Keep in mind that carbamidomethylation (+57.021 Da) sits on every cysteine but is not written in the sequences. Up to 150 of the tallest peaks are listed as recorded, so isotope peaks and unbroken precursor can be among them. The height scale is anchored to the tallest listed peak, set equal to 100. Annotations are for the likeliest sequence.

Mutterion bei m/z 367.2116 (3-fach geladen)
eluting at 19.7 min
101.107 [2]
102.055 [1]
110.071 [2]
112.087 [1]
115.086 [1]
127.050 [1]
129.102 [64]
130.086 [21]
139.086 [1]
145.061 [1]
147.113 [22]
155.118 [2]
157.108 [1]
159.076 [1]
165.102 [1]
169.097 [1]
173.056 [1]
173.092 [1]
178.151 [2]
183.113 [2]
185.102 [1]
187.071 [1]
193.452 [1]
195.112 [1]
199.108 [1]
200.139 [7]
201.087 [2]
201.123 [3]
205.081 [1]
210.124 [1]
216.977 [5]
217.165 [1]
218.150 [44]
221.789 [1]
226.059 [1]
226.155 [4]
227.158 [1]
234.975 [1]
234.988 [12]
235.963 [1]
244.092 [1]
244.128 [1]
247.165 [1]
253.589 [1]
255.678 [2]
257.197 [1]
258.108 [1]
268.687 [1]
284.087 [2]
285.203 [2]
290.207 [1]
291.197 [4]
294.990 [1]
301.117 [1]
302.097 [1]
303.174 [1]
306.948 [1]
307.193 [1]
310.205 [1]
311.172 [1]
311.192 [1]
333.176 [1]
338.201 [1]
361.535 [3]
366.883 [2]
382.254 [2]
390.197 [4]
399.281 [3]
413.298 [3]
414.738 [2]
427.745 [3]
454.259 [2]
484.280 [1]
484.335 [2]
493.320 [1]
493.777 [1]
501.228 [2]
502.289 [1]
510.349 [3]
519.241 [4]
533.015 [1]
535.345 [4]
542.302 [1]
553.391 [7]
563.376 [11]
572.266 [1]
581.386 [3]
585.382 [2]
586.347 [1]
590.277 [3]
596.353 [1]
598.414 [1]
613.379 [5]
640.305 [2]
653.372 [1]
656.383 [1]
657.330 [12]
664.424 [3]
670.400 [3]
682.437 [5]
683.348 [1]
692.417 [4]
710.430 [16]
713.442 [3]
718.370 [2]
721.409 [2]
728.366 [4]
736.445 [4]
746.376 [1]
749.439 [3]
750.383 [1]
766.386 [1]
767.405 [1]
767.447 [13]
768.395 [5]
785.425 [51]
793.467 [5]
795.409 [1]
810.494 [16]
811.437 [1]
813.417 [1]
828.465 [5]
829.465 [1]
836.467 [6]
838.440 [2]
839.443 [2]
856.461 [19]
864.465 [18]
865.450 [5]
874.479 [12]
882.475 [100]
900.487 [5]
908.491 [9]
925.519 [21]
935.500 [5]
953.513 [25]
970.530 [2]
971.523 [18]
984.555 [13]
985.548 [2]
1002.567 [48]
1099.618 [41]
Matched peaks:
mz,ion
147.113,y1
218.150,y2
333.176,y3
390.197,y4
519.241,y5
590.277,y6
718.370,y7
874.479,y8
1002.567,y9
226.155,b2
382.254,b3
510.349,b4
255.678,b4++
581.386,b5
291.197,b5++
710.430,b6
767.447,b7
882.475,b8
953.513,b9
129.102,y1-H2O
130.086,y1-NH3
200.139,y2-H2O
201.123,y2-NH3
501.228,y5-H2O
572.266,y6-H2O
856.461,y8-H2O
984.555,y9-H2O
493.320,b4-NH3
247.165,b4-NH3++
563.376,b5-H2O
692.417,b6-H2O
749.439,b7-H2O
864.465,b8-H2O
865.450,b8-NH3
935.500,b9-H2O
553.391,a5
682.437,a6
925.519,a9
361.535,parent-NH3+++
1099.618,parent
145.061,int(GD-CO)
159.076,int(EG-CO)
173.056,int(GD)
173.092,int(AE-CO)
187.071,int(EG)
201.087,int(AE)
244.092,int(GDA)
258.108,int(AEG)
284.087,int(EGD-H2O)
285.203,int(KR)
302.097,int(EGD)
413.298,int(KRK)
484.335,int(KRKA)
101.107,K immonium
102.055,E immonium
112.087,R-NH3 immonium
227.158,b2 isotope
Rank 1: PKRKAEGDAK
Estimated confidence: 99%
Not ruled out: nothing close
Modified residues: none
Calculated mass: 1098.6146 Da
Matched intensity: 70%
Backbone bonds with an ion: 9 of 9

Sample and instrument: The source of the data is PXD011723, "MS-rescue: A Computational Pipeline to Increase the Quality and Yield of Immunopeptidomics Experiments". The sample comes from Homo sapiens. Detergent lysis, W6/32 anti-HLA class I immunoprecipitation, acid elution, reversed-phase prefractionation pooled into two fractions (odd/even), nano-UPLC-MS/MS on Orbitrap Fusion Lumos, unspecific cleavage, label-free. Conditions of this sample: strain: Jurkat; material: cells; health: T-cell acute lymphoblastic leukemia; treatment: lysis with sodium deoxycholate; dose: 0.25% (w/v); extract: HLA class I immunoprecipitation (W6/32); fraction: pooled even fractions. No protease digestion was performed before the peptides were measured. MS instrument: Orbitrap Fusion Lumos.